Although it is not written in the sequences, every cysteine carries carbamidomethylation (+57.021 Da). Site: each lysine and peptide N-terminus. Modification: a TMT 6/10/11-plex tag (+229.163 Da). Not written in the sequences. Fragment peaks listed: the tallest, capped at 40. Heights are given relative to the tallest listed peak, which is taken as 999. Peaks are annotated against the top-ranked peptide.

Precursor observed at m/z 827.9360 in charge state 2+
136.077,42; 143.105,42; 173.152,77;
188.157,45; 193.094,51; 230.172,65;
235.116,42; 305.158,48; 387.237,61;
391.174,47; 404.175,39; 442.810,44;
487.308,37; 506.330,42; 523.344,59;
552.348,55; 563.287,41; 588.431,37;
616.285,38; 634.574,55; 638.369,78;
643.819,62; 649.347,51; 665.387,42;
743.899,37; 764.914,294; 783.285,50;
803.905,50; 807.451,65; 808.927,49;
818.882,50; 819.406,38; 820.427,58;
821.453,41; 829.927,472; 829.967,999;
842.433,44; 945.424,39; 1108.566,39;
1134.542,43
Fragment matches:
- 523.344: y2
- 638.369: y3
- 230.172: cleaved tag
Likeliest peptide: TGALGDASDDFK
How sure: 0.40
Competing matches: MDHREQRAQVR 0.20
Neutral mass: 1653.857 Da

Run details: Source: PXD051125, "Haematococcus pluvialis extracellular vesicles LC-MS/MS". Sample conditions: organism: Haematococcus pluvialis; material: extracellular vesicles from culture medium; treatment: high light (350 µmol/m2/s) and sodium acetate (45 mM) stress; extract: exosome protein extraction kit, tryptic peptides; method: TMT labelling, HPLC fractionation, LC-MS/MS. Digestion enzyme: trypsin.